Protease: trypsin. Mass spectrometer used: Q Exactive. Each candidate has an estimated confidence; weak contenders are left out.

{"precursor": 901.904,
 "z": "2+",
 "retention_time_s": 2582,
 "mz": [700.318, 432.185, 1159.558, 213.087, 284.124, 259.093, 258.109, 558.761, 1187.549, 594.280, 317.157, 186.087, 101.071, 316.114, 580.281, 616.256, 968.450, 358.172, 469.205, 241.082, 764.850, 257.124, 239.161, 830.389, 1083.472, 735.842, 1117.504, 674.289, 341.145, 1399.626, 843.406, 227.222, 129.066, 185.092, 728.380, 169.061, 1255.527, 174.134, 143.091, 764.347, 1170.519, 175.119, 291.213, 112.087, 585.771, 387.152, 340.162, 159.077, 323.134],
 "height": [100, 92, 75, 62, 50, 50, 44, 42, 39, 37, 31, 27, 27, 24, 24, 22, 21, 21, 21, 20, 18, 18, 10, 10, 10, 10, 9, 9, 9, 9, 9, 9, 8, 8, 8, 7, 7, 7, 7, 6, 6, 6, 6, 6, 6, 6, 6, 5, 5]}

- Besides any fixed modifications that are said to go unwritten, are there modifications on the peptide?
  Yes, the following: an iTRAQ 4-plex tag on the N-terminus.

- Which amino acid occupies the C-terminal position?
  E, glutamate.

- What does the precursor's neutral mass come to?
  In daltons, 1801.793, from (m/z − 1.00728) × 2.

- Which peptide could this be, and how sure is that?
  1. [iTRAQ4plex]-GDDQNRQTGAPDAGQE, probability 0.99

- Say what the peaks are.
  101.071 → immonium Q
112.087 → immonium R-NH3
129.066 → internal GA
159.077 → internal TG
174.134 → a1
185.092 → internal PD-CO
186.087 → internal GQ
213.087 → internal PD
257.124 → internal AGQ
258.109 → y2-H2O
259.093 → y2-NH3
284.124 → internal APD
316.114 → y3-NH3
317.157 → b2
341.145 → internal GAPD
358.172 → internal QTGA
387.152 → y4-NH3
432.185 → b3
469.205 → internal PDAGQ
558.761 → b9(2+)
585.771 → b10-NH3(2+)
594.280 → b10(2+)
616.256 → y6
674.289 → b5
700.318 → b12(2+)
735.842 → b13(2+)
764.347 → b14(2+)
830.389 → b6
1159.558 → a10
1170.519 → b10-NH3
1187.549 → b10
1399.626 → b12

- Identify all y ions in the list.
  y6.

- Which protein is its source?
  T-complex protein 1 subunit gamma (Cct3, P80318), residues 530 to 545.